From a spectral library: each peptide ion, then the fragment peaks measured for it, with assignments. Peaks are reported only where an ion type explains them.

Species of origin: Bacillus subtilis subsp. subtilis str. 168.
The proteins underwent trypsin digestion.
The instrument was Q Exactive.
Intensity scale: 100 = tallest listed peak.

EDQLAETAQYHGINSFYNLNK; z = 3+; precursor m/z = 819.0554
101.072 / 48 (imm. Q)
102.055 / 7 (a1)
110.072 / 7 (imm. H)
120.081 / 9 (imm. F)
129.102 / 25 (y1-H2O)
130.086 / 5 (y1-NH3)
136.076 / 10 (imm. Y)
147.113 / 14 (y1)
173.092 / 10 (TA internal)
201.087 / 7 (AE internal)
214.156 / 5 (QL-CO internal)
217.082 / 4 (a2)
227.066 / 27 (b2-H2O)
228.135 / 6 (IN internal)
242.150 / 4 (QL internal)
244.093 / 27 (DQ internal)
244.130 / 9 (y2-NH3)
245.076 / 7 (b2)
261.156 / 30 (y2)
278.115 / 5 (YN internal)
302.134 / 5 (AET internal)
355.125 / 100 (b3-H2O)
373.135 / 39 (b3)
374.238 / 6 (y3)
468.208 / 16 (b4-H2O)
486.218 / 6 (b4)
488.281 / 10 (y4)
539.246 / 4 (b5-H2O)
651.334 / 22 (y5)
885.434 / 5 (y7)
949.953 / 7 (y16 2+)
999.489 / 9 (y8)
1169.597 / 23 (y10)
1306.639 / 12 (y11)
1469.707 / 7 (y12)
1969.928 / 21 (y17)
How sure: secure

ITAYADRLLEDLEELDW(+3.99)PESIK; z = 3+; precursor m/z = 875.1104
102.056 / 16 (imm. E)
129.102 / 8 (y1-H2O)
130.087 / 17 (y1-NH3)
136.076 / 20 (imm. Y)
147.113 / 29 (y1)
173.129 / 13 (SI-CO internal)
187.145 / 64 (a2)
197.129 / 53 (b2-H2O)
201.124 / 21 (SI internal)
215.140 / 61 (b2)
227.104 / 11 (PE internal)
229.119 / 14 (DL internal)
243.135 / 13 (LE internal)
259.093 / 12 (EE internal)
268.166 / 40 (b3-H2O)
286.177 / 6 (b3)
296.125 / 11 (PES-H2O internal)
306.109 / 8 (DW(+3.99) internal)
314.134 / 12 (PES internal)
340.150 / 8 (LED-H2O internal)
347.229 / 23 (y3)
358.161 / 14 (LED internal)
372.177 / 8 (LEE internal)
427.218 / 8 (PESI internal)
573.326 / 92 (y5)
746.374 / 21 (y6-NH3)
763.396 / 44 (y6)
791.400 / 6 (b7)
878.430 / 54 (y7)
904.495 / 14 (b8)
991.505 / 33 (y8)
1017.565 / 19 (b9)
1120.552 / 41 (y9)
1146.608 / 14 (b10)
1249.604 / 27 (y10)
1261.645 / 100 (b11)
1374.725 / 18 (b12)
1503.750 / 7 (b13)
1632.803 / 10 (b14)
2175.075 / 12 (y18)
2338.121 / 14 (y19)
2392.140 / 8 (y20-NH3)
2409.183 / 34 (y20)
2510.226 / 23 (y21)
How sure: probable